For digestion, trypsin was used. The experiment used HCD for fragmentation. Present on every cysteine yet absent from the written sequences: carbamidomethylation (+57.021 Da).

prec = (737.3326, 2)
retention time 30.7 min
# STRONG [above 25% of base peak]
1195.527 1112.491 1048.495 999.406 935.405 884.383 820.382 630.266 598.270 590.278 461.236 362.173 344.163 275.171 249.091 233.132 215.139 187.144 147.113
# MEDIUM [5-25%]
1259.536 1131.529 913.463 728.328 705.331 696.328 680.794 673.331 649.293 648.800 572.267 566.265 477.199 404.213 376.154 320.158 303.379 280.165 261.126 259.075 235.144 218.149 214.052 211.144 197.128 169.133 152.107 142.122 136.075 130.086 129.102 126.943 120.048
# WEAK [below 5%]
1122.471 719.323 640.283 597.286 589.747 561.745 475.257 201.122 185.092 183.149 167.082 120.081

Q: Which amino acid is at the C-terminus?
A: K = lysine.

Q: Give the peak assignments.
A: 147.113 -> y1; 218.149 -> y2; 275.171 -> y3; 404.213 -> y4; 461.236 -> y5; 999.406 -> y9; 1112.491 -> y10; 1259.536 -> y11; 630.266 -> y11 2+; 680.794 -> y12 2+; 215.139 -> b2; 362.173 -> b3; 475.257 -> b4; 590.278 -> b5; 884.383 -> b7; 129.102 -> y1-H2O; 130.086 -> y1-NH3; 201.122 -> y2-NH3; 820.382 -> y8-CH4SO; 935.405 -> y9-CH4SO; 1048.495 -> y10-CH4SO; 1195.527 -> y11-CH4SO; 598.270 -> y11-CH4SO 2+; 197.128 -> b2-H2O; 344.163 -> b3-H2O; 572.267 -> b5-H2O; 187.144 -> a2; 705.331 -> p-CH4SO 2+; 728.328 -> p-H2O 2+; 233.132 -> int(M(+15.99)L-CO); 249.091 -> int(TM(+15.99)); 261.126 -> int(M(+15.99)L); 376.154 -> int(M(+15.99)LD); 477.199 -> int(TM(+15.99)LD); 120.081 -> imm. F

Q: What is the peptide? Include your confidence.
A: LTM(+15.99)LDM(+15.99)FEGEGAK
Probability: 99%

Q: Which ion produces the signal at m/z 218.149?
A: m/z 218.149 = y2; the last 2 residues (AK), charge 1+.

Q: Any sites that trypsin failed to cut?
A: It has none.